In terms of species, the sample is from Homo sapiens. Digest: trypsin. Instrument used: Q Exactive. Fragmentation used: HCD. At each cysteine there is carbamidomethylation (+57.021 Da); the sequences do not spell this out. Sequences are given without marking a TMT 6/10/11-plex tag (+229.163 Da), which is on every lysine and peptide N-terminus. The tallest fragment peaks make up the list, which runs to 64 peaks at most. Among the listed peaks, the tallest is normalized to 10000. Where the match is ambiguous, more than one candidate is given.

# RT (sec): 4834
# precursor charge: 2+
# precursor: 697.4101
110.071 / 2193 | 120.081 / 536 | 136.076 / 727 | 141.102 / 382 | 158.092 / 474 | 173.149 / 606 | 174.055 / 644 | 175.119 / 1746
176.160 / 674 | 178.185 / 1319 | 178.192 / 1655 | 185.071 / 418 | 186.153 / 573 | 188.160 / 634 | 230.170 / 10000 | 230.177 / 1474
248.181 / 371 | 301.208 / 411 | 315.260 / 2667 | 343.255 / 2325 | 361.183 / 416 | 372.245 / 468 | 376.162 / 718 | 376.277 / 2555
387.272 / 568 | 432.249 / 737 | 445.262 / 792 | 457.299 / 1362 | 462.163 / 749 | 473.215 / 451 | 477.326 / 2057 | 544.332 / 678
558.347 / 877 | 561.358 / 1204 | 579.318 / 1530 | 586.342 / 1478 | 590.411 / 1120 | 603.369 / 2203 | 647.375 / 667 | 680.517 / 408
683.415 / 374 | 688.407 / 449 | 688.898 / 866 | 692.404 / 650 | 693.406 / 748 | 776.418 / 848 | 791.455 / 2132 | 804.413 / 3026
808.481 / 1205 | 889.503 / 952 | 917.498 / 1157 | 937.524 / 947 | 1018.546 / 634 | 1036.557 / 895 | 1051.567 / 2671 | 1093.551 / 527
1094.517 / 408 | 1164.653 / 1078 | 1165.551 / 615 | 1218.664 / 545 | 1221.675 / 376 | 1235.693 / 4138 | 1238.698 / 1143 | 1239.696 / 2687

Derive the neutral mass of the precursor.
The calculation (m/z − 1.00728) × 2 returns 1392.806 Da.

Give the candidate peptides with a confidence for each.
INEW[Dioxidation]LTK
Est. probability: 0.90
Close rivals: none found

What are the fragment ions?
y(1)	376.277
y(2)	477.326
y(3)	590.411
y(4)	808.481
y(5)	937.524
y(6)	1051.567
b(1)	343.255
b(2)	457.299
b(3)	586.342
b(4)	804.413
b(5)	917.498
b(6)	1018.546
y(4)-NH3	791.455
a(1)	315.260
a(3)	558.347
a(4)	776.418
a(5)	889.503
prec-H2O++	688.407
prec-NH3++	688.898
int. NEW[Dioxidation]	462.163
whole tag	230.170

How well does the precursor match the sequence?
theoretical_mz=697.4082; error=+2.7 ppm.

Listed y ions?
y1, y2, y3, y4, y5 and y6.